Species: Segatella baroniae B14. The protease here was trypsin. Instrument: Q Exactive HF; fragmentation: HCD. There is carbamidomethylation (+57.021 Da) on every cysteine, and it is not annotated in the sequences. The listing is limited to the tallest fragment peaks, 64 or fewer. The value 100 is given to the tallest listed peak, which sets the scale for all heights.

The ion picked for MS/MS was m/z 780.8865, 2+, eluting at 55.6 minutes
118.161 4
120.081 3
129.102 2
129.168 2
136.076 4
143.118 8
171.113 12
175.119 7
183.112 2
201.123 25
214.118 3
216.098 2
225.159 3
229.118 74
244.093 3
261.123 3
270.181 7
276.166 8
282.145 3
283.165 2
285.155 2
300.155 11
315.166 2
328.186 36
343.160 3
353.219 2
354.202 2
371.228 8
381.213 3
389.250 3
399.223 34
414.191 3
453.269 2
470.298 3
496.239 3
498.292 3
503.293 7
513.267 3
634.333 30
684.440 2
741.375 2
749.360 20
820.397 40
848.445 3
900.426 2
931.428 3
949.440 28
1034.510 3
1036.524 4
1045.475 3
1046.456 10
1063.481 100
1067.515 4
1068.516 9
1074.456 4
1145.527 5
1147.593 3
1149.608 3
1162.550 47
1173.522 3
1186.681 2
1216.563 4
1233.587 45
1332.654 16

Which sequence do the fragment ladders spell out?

Precursor neutral mass is 1559.758 Da (m/z 780.8865, charge state 2+).

y series, C-terminal end first, starting from the mass of water plus a proton (19.018):
y1 175.119: +156.101 = R
y2 276.166: +101.047 = T
y3 389.250: +113.084 = L/I
y4 503.293: +114.043 = N
y5 634.333: +131.040 = M
y6 749.360: +115.027 = D
y7 820.397: +71.037 = A
y8 949.440: +129.043 = E
y9 1063.481: +114.041 = N
y10 1162.550: +99.069 = V
y11 1233.587: +71.037 = A
y12 1332.654: +99.067 = V
Final y -> MH+: 228.11 = a gap that could be D + L/I, or E + V, or M + P

b series | from N-terminus | start H+ (1.007):
b2 229.118: +228.111 = a gap that could be D + L/I, or E + V, or M + P
b3 328.186: +99.068 = V
b4 399.223: +71.037 = A
b5 498.292: +99.069 = V
b7 741.375: +243.083 = a gap that could be D + Q, or E + N, or G + W

Combined: [228.111 Da]VAVNEADMNLTR. These steps give only the mass of each gap. L stands for leucine or isoleucine, which have the same mass.

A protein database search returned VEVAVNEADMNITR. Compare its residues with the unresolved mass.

The gap of 228.111 is VE, calculated 228.111.
Whole peptide: calculated 1559.761 Da, measured 1559.758.

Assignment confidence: very strong
Fragment ions: 175.119 = y1 +R | 276.166 = y2 +T | 389.250 = y3 +I | 503.293 = y4 +N | 634.333 = y5 +M | 749.360 = y6 +D | 820.397 = y7 +A | 949.440 = y8 +E | 1063.481 = y9 +N | 1162.550 = y10 +V | 1233.587 = y11 +A | 1332.654 = y12 +V | 229.118 = b2 +VE | 328.186 = b3 +V | 399.223 = b4 +A | 498.292 = b5 +V | 741.375 = b7 +NE | 931.428 = y8-H2O | 1045.475 = y9-H2O | 1046.456 = y9-NH3 | 1145.527 = y10-NH3 | 1216.563 = y11-NH3 | 381.213 = b4-H2O | 201.123 = a2 | 371.228 = a4 | 470.298 = a5 | 143.118 = internal-VA-CO | 171.113 = internal-VA | 214.118 = internal-VN | 216.098 = internal-NE-CO | 244.093 = internal-NE | 270.181 = internal-VAV | 282.145 = internal-EVA-H2O | 285.155 = internal-AVN | 300.155 = internal-EVA | 343.160 = internal-VNE